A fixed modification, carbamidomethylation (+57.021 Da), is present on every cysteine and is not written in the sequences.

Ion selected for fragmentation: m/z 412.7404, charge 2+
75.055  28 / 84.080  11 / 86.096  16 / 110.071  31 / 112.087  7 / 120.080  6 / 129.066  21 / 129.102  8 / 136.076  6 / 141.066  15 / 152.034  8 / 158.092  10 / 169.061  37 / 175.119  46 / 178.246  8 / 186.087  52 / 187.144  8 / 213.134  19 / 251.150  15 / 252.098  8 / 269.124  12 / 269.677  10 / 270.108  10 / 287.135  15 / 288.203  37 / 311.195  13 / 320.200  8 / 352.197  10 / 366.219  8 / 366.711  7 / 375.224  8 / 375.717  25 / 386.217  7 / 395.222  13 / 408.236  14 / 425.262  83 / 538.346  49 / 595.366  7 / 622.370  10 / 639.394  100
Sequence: GQTLHLR
Confidence: almost certain
Competing matches: none found
Mods: none
Error: -0.2 ppm
Intensity explained: 77%
Backbone bonds with an ion: 5 of 6
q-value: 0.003
Measured neutral mass: 823.466 Da
What each peak is:
| m/z | ion |
|---|---|
| 639.394 | y5 |
| 425.262 | y3 |
| 186.087 | b2 |
| 538.346 | y4 |
| 175.119 | y1 |
| 288.203 | y2 |
| 169.061 | b2-NH3 |
| 110.071 | imm. H |
| 375.717 | y6-NH3^2+ |
| 86.096 | imm. L/I |
| 251.150 | LH internal |
| 287.135 | b3 |
| 408.236 | y3-NH3 |
| 311.195 | y5-H2O^2+ |
| 269.124 | b3-H2O |
| 270.108 | b3-NH3 |
| 269.677 | y4^2+ |
| 352.197 | TLH internal |
| 158.092 | a2 |
| 622.370 | y5-NH3 |
| 320.200 | y5^2+ |
| 375.224 | y6-H2O^2+ |
| 112.087 | imm. R-NH3 |

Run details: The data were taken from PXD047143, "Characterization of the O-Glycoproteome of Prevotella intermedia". organism=Prevotella intermedia ATCC 25611 = DSM 20706. Recorded for this sample: strain: ATCC 25611. The protease here was trypsin. Spectra from Orbitrap Fusion Lumos.